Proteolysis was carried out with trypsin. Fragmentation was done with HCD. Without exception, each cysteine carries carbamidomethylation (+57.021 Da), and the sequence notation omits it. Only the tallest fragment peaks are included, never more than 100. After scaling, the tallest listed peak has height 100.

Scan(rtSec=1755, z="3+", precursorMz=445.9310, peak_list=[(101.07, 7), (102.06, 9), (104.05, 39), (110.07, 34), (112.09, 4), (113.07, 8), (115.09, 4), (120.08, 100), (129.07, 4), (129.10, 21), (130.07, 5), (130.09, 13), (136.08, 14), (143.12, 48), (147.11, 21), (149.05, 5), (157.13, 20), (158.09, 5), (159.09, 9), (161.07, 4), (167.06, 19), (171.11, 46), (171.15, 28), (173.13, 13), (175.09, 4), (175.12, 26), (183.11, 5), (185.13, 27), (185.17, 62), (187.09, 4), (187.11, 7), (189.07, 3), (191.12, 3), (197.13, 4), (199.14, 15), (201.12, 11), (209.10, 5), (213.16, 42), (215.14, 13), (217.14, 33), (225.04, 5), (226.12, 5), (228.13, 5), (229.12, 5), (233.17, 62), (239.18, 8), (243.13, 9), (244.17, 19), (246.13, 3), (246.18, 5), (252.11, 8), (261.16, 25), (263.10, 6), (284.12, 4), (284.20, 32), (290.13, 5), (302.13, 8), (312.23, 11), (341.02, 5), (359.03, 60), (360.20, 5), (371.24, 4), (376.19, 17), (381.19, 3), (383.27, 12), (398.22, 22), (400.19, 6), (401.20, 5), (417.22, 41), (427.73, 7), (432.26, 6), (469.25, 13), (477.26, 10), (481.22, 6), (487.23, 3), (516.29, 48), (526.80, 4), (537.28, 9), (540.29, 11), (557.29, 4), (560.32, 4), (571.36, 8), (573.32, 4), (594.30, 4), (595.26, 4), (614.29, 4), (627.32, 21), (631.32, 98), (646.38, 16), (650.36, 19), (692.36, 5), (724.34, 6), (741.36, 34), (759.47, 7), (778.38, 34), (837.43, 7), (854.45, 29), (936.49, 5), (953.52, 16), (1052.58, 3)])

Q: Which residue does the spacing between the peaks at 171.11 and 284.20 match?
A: The spacing of 113.09 matches leucine or isoleucine (L/I), whose residue mass is 113.08.

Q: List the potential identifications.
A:
  VALVVLNSAAHNK | 0.99

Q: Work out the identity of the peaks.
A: 147.11 -> y1; 261.16 -> y2; 398.22 -> y3; 469.25 -> y4; 540.29 -> y5; 627.32 -> y6; 741.36 -> y7; 854.45 -> y8; 427.73 -> y8²⁺; 953.52 -> y9; 477.26 -> y9²⁺; 526.80 -> y10²⁺; 171.11 -> b2; 284.20 -> b3; 383.27 -> b4; 129.10 -> y1-H2O; 130.09 -> y1-NH3; 381.19 -> y3-NH3; 724.34 -> y7-NH3; 837.43 -> y8-NH3; 936.49 -> y9-NH3; 143.12 -> a2; 312.23 -> int(LVV); 110.07 -> imm. H

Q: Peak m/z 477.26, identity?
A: m/z 477.26: y9²⁺, the last 9 residues (VLNSAAHNK), charge 2+.

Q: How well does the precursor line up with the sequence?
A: The mass error is +3.1 ppm, as the calculated m/z is 445.9296.

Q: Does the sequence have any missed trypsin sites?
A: No.